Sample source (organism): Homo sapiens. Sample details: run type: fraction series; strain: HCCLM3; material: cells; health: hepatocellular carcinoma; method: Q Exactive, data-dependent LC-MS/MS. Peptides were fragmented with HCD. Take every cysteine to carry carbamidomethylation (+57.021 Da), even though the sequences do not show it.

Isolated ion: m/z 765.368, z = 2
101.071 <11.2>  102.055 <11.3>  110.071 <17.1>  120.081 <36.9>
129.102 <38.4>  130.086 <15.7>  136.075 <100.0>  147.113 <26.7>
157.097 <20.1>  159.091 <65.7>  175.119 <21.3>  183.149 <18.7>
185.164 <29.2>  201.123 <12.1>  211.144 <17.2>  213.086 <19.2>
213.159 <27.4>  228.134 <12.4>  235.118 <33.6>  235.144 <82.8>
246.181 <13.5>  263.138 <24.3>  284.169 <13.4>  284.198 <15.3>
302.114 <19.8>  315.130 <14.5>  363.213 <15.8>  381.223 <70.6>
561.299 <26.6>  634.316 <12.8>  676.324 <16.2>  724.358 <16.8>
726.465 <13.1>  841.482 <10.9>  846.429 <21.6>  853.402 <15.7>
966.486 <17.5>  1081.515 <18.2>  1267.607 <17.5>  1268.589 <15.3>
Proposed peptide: YVWDLEVEDPHK
Assignment confidence: 0.99
Runners-up: nothing close
PTMs: none
Chemical formula: C71H100N16O22
Explained intensity: 62%
Bonds covered: 8 of 11
Taxon: Homo sapiens
Order not shown by the fragments: Y1-V2, V7-D9
Interpreted peaks: 102.055 (imm E); 110.071 (imm H); 129.102 (y1-H2O); 130.086 (y1-NH3); 136.075 (imm Y); 147.113 (y1); 159.091 (imm W); 213.086 (DP internal); 235.118 (PH internal); 235.144 (a2); 263.138 (b2); 284.169 (y2); 302.114 (WD internal); 363.213 (y3-H2O); 381.223 (y3); 724.358 (y6); 853.402 (y7); 966.486 (y8); 1081.515 (y9)